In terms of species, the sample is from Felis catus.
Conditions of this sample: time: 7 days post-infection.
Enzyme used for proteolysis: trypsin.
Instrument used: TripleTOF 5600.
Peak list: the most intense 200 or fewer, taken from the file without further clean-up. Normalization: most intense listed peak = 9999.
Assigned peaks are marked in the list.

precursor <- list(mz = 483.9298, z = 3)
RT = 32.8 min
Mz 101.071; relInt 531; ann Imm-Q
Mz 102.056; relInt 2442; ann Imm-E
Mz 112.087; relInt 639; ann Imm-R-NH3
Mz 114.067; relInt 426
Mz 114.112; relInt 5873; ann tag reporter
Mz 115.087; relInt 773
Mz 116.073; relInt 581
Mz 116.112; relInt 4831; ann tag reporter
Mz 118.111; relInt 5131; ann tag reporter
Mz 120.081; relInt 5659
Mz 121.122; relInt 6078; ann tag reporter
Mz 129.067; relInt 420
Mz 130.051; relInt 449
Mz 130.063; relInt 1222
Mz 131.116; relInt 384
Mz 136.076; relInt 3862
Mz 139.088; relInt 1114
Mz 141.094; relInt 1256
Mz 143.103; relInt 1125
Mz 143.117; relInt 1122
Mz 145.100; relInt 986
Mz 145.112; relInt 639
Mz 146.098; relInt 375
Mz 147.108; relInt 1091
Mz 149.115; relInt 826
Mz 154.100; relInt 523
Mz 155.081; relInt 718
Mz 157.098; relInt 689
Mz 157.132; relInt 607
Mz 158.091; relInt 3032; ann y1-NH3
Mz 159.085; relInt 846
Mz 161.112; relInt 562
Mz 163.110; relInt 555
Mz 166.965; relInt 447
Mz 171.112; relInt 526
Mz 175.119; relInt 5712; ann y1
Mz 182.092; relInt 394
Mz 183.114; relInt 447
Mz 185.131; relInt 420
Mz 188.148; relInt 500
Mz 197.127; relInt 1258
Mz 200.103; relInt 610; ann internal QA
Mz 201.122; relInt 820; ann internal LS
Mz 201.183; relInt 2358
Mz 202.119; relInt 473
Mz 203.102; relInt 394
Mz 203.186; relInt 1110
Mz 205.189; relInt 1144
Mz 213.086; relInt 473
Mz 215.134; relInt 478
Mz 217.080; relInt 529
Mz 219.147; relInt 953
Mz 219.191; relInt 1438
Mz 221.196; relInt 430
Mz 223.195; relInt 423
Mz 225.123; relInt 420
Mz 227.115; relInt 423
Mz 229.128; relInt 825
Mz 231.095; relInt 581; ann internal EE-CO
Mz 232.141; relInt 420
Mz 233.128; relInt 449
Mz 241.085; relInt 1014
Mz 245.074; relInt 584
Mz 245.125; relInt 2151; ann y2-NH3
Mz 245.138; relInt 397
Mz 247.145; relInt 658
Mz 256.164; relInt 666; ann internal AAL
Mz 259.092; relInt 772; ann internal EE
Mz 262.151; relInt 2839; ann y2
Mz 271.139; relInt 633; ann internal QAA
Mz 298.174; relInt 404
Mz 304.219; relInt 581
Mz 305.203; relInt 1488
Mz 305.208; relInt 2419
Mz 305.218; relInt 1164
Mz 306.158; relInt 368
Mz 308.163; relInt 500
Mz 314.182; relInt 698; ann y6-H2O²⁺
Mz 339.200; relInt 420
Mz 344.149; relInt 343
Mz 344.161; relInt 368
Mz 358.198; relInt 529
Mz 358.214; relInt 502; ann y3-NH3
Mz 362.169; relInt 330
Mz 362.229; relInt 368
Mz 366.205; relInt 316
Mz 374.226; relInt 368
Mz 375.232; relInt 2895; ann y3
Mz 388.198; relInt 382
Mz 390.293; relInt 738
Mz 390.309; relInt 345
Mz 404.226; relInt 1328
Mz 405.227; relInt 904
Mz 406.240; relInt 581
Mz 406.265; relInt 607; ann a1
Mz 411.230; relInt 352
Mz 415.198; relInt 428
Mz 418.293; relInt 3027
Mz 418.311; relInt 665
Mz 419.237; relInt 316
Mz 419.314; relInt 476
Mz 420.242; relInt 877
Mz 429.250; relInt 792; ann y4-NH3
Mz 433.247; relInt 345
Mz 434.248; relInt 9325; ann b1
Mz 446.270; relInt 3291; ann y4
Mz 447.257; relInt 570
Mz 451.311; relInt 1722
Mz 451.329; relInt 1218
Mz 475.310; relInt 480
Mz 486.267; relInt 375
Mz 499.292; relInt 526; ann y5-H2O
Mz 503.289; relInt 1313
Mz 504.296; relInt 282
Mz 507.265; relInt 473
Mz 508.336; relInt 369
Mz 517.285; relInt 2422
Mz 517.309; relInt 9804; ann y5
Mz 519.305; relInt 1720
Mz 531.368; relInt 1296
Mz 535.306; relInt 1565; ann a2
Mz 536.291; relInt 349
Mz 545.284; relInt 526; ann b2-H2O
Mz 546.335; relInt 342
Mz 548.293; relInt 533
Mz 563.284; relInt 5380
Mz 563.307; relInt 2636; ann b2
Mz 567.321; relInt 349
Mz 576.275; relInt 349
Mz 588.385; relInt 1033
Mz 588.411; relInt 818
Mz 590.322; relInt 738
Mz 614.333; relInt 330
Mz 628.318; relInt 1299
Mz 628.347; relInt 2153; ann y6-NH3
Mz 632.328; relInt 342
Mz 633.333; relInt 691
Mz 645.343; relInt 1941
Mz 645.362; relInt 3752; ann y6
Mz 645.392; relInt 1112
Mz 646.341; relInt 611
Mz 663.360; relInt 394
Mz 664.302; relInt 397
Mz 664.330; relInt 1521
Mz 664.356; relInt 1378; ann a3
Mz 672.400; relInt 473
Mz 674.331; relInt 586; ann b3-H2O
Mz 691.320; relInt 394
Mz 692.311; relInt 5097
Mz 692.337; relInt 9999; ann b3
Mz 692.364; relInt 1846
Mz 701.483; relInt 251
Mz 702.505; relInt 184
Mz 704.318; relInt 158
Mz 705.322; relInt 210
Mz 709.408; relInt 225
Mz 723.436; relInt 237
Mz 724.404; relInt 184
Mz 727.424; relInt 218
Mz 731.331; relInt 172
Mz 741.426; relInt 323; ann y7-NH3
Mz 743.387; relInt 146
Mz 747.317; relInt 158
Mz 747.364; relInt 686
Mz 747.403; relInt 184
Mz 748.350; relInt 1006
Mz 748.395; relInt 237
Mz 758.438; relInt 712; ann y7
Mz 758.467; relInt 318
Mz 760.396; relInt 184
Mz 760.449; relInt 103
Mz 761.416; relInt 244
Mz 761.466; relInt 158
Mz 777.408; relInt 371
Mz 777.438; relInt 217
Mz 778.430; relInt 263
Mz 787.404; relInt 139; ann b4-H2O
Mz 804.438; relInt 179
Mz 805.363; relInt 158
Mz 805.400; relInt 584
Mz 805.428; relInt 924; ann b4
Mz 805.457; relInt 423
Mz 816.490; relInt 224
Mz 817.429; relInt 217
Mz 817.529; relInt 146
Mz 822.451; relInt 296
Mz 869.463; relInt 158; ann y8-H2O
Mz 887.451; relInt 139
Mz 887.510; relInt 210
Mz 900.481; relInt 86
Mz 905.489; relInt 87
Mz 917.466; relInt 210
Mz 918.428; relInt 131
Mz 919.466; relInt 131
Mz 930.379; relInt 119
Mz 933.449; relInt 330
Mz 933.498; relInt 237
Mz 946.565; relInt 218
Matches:
  (+304.21)-EEELQAALSR	99%
PTMs: an iTRAQ 8-plex tag on the N-terminus; Chemical formula: C54[13C]7H104N17[15N]O22; Calculated mass: 1448.7778 Da; Error: -7.0 ppm; Bonds covered: 9 of 9; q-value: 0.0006; Taxon: Felis catus; Order not shown by the fragments: none